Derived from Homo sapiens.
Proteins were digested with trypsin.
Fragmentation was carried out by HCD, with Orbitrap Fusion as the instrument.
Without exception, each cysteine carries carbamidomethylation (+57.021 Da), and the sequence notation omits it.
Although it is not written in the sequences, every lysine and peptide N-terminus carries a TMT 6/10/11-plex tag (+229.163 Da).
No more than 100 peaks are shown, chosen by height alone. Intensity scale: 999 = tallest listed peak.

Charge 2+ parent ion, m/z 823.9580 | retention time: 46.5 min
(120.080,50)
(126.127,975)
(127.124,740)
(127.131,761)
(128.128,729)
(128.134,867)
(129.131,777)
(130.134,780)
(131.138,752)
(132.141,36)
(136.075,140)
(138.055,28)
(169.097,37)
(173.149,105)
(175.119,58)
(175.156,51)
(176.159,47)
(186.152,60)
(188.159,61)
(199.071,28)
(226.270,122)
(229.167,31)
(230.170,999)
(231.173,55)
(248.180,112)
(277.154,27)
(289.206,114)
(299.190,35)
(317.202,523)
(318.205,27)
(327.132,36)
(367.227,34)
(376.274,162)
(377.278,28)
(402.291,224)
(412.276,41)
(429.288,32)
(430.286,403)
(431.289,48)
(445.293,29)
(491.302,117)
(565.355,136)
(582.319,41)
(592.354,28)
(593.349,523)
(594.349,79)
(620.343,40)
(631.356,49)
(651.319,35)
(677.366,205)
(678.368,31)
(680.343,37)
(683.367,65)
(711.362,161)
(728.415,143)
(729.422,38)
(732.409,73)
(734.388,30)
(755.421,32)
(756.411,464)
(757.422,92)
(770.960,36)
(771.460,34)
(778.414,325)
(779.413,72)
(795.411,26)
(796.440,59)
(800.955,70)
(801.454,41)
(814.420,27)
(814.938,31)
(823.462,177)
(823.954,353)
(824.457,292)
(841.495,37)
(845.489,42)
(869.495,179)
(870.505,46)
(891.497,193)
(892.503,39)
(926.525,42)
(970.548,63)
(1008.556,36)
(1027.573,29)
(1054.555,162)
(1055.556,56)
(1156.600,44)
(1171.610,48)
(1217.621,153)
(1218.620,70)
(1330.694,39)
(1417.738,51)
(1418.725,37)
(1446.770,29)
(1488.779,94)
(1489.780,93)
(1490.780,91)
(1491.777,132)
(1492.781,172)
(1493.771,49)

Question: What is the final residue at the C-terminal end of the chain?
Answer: The residue is lysine (K).

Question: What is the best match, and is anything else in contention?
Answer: SIYYITGES[Formyl]K, probability 0.90

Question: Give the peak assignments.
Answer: 376.274 is y1 | 491.302 is y2 | 620.343 is y3 | 677.366 is y4 | 778.414 is y5 | 891.497 is y6 | 1054.555 is y7 | 1217.621 is y8 | 317.202 is b1 | 430.286 is b2 | 593.349 is b3 | 756.411 is b4 | 869.495 is b5 | 970.548 is b6 | 1027.573 is b7 | 1156.600 is b8 | 412.276 is b2-H2O | 289.206 is a1 | 402.291 is a2 | 565.355 is a3 | 728.415 is a4 | 841.495 is a5 | 823.954 is parent++ | 277.154 is internal IY | 327.132 is internal YY | 136.075 is imm. Y | 230.170 is whole tag | 126.127 is reporter | 127.124 is reporter | 127.131 is reporter | 128.128 is reporter | 128.134 is reporter | 129.131 is reporter | 130.134 is reporter | 131.138 is reporter | 132.141 is reporter isotope | 231.173 is whole tag isotope | 318.205 is b1 isotope | 377.278 is y1 isotope | 431.289 is b2 isotope | 594.349 is b3 isotope | 678.368 is y4 isotope | 729.422 is a4 isotope | 779.413 is y5 isotope | 824.457 is parent++ isotope | 870.505 is b5 isotope | 892.503 is y6 isotope | 1055.556 is y7 isotope | 1218.620 is y8 isotope